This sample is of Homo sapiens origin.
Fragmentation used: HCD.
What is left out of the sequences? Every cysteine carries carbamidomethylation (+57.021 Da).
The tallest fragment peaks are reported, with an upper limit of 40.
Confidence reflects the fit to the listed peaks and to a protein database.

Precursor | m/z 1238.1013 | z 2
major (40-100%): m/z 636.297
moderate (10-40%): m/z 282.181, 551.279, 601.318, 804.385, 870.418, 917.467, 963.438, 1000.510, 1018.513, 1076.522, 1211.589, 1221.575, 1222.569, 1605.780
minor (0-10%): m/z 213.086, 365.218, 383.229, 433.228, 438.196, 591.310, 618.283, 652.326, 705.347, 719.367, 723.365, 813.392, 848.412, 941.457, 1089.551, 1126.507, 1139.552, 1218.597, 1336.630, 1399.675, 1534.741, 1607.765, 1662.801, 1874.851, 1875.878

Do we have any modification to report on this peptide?
Modifications to report: none.

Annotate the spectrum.
int(PD) at 213.086; int(PAL) at 282.181; int(PALT) at 383.229; y4 at 433.228; b5 at 591.310; y6 at 601.318; b6 at 719.367; y8 at 813.392; b7 at 848.412; y9 at 870.418; y10 at 941.457; b8 at 963.438; b9 at 1076.522; y12 at 1139.552; y13-18 at 1218.597; b10-18 at 1221.575; b10-17 at 1222.569; b11 at 1336.630; y14 at 1399.675; b13 at 1534.741; b14 at 1605.780; b15 at 1662.801; b17 at 1874.851

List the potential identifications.
1. KSDLFQEDLYPPTAGPDPALTAE (99%)

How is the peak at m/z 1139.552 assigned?
mz=1139.552; ion=y12; description=the last 12 residues (PTAGPDPALTAE), charge 1+